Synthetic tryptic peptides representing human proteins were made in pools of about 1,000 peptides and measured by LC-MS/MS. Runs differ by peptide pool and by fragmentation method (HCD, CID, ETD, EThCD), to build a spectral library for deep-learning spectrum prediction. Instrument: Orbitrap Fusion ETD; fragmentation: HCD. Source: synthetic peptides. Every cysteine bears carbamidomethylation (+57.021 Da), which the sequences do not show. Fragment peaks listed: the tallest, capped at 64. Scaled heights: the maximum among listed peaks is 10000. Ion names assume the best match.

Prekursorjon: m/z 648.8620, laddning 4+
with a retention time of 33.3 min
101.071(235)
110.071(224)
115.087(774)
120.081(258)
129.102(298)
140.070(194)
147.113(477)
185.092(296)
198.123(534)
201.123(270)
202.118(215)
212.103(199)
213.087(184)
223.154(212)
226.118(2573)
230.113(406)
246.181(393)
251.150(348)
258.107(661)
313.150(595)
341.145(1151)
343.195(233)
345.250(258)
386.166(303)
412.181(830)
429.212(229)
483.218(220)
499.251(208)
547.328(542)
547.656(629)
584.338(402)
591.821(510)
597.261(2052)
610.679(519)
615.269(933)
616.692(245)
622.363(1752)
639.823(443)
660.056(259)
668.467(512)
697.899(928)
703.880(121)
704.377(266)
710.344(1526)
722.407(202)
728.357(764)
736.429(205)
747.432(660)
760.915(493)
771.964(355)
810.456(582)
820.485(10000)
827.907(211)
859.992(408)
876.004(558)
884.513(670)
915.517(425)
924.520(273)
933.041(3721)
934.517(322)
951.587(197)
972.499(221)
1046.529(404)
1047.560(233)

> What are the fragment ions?
y1 +K at 147.11; y2 +V at 246.18; y3 +V at 345.25; y6 +PLL at 668.47; y9 +GPE at 951.59; y14^2 at 771.96; y15^2 +P at 820.49; y15^3 at 547.33; y16^2 +Q at 884.51; y17^2 +P at 933.04; y17^3 at 622.36; y18^3 +I at 660.06; b2 +QT at 230.11; b5 +GAA at 429.21; b7 +AD at 615.27; b8 +I at 728.36; y1-H2O at 129.10; y16-NH3^2 at 876.00; y17-NH3^2 at 924.52; b2-H2O at 212.10; b2-NH3 at 213.09; b4-NH3 at 341.15; b5-NH3 at 412.18; b6-NH3 at 483.22; b7-H2O at 597.26; b8-H2O at 710.34; a1 at 101.07; a2 at 202.12; int. PQ-CO at 198.12; int. PQ at 226.12; int. AAD at 258.11; H immonium at 110.07; y15^3 iso1 at 547.66

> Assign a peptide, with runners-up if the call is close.
QTGAAADIPQPAVRHQGPEPLLVVK [99%]

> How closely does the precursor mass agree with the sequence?
m/z (calc) = 648.8619; error = +0.2 ppm.